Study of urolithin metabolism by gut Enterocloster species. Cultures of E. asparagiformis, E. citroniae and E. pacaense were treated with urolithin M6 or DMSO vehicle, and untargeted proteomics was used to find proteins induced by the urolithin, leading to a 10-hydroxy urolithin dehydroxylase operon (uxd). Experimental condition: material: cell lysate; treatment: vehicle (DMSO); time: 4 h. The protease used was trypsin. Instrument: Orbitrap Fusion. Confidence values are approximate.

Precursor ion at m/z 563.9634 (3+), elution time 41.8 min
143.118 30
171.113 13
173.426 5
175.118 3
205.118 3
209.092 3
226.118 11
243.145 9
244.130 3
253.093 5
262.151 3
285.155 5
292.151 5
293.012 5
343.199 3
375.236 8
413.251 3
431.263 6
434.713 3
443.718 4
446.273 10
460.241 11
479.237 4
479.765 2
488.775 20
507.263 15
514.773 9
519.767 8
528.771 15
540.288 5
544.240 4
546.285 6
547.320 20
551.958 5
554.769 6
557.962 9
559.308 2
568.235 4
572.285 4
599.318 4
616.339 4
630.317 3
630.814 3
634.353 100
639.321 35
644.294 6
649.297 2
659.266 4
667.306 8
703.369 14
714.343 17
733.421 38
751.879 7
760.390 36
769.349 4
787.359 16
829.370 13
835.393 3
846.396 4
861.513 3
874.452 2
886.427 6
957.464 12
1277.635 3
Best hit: AVNKGEDDKVSTALSR
Reliability: 0.99
Modified residues: none
Calculated mass: 1688.8693 Da
Precursor mass error: -0.6 ppm
Cleavages seen: 14 of 15
From protein: Elongation factor G (WMQ36_20370, A0ABV1DAC9)
Protein positions: 413-428
Taxon: Enterocloster hominis
Measured neutral mass: 1688.868 Da
Labelled peaks: {"175.12": "y1", "262.15": "y2", "375.24": "y3", "446.27": "y4", "547.32": "y5", "634.35": "y6", "733.42": "y7", "861.51": "y8", "431.26": "y8(2+)", "488.78": "y9(2+)", "546.29": "y10(2+)", "1277.64": "y12", "639.32": "y12(2+)", "703.37": "y13(2+)", "760.39": "y14(2+)", "507.26": "y14(3+)", "540.29": "y15(3+)", "171.11": "b2", "285.16": "b3", "413.25": "b4", "599.32": "b6", "714.34": "b7", "829.37": "b8", "957.46": "b9", "479.24": "b9(2+)", "528.77": "b10(2+)", "572.29": "b11(2+)", "616.34": "y6-18", "479.77": "y9-18(2+)", "630.32": "y12-18(2+)", "751.88": "y14-17(2+)", "519.77": "b10-18(2+)", "143.12": "a2", "557.96": "p-18(3+)", "243.15": "internal NK", "244.13": "internal DK", "343.20": "internal DKV", "630.81": "y12-18(2+) iso1"}